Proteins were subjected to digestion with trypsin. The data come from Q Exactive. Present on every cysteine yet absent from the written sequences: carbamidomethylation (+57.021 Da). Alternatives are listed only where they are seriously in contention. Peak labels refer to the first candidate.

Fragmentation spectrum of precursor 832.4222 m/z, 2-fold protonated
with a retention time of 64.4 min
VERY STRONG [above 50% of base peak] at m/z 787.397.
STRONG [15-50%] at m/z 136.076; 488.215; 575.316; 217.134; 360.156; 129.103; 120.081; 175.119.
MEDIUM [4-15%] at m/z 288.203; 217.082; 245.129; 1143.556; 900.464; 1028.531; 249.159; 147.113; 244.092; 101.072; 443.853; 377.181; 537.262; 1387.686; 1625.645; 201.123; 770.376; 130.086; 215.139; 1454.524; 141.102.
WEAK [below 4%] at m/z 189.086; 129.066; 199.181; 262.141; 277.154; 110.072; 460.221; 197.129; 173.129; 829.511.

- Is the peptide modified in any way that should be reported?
  No.

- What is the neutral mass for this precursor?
  In daltons, 1662.830, from (m/z − 1.00728) × 2.

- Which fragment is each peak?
  y1 +R at 175.119, y2 +I at 288.203, y5 +SAE at 575.316, y7 +PD at 787.397, y9 +QI at 1028.531, y10 +D at 1143.556, y12 +PF at 1387.686, b2 +LY at 277.154, y7-NH3 at 770.376, a2 at 249.159, internal PF-CO at 217.134, internal DQ at 244.092, internal PF at 245.129, internal PFD at 360.156, internal PFDQ at 488.215, imm Q at 101.072, imm F at 120.081, imm Y at 136.076

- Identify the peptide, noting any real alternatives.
  LYPFDQIPDSAEIR, probability 99%

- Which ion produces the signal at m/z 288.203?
  m/z 288.203 is labelled y2, which refers to the last 2 residues (IR), charge 1+.

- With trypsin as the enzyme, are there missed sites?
  No, none.

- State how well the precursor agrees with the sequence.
  Taking 832.4199 as the calculated m/z, the error equals +2.7 ppm.